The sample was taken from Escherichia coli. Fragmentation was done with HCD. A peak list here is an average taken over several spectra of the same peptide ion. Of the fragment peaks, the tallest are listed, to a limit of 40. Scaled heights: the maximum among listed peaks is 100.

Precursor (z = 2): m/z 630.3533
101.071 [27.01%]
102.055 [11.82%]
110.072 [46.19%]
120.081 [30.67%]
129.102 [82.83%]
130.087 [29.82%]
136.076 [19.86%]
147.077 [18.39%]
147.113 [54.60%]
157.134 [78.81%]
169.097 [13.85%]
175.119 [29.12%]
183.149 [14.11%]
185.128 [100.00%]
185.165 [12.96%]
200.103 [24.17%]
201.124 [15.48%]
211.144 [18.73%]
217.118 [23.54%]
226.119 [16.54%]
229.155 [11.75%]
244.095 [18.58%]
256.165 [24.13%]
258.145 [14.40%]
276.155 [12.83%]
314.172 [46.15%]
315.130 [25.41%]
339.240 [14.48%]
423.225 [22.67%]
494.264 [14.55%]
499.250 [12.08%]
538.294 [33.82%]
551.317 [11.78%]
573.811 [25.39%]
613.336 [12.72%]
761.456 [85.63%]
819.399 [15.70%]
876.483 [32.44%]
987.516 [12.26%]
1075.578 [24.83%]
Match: LAAQDPLKFEK
Reliability: 0.99
Calculated monoisotopic mass: 1258.6921 Da | Source protein: Inner membrane protein YedI (yedI, P46125) | Protein positions: 131-141 | Organism: Escherichia coli | Order not shown by the fragments: P6-L7
Peak assignments:
101.071 [27.01%] [Q immonium]
102.055 [11.82%] [E immonium]
110.072 [46.19%] [?]
120.081 [30.67%] [F immonium]
129.102 [82.83%] [y(1)-H2O]
130.087 [29.82%] [y(1)-NH3]
136.076 [19.86%] [?]
147.077 [18.39%] [?]
147.113 [54.60%] [y(1)]
157.134 [78.81%] [a(2)]
169.097 [13.85%] [?]
175.119 [29.12%] [?]
183.149 [14.11%] [int PL-CO]
185.128 [100.00%] [b(2)]
185.165 [12.96%] [?]
200.103 [24.17%] [int AQ]
201.124 [15.48%] [?]
211.144 [18.73%] [int PL]
217.118 [23.54%] [?]
226.119 [16.54%] [?]
229.155 [11.75%] [?]
244.095 [18.58%] [int QD]
256.165 [24.13%] [b(3)]
258.145 [14.40%] [y(2)-H2O]
276.155 [12.83%] [y(2)]
314.172 [46.15%] [?]
315.130 [25.41%] [int AQD]
339.240 [14.48%] [int PLK]
423.225 [22.67%] [y(3)]
494.264 [14.55%] [y(8)-NH3 2+]
499.250 [12.08%] [b(5)]
538.294 [33.82%] [y(9) 2+]
551.317 [11.78%] [y(4)]
573.811 [25.39%] [y(10) 2+]
613.336 [12.72%] [?]
761.456 [85.63%] [y(6)]
819.399 [15.70%] [?]
876.483 [32.44%] [y(7)]
987.516 [12.26%] [y(8)-NH3]
1075.578 [24.83%] [y(9)]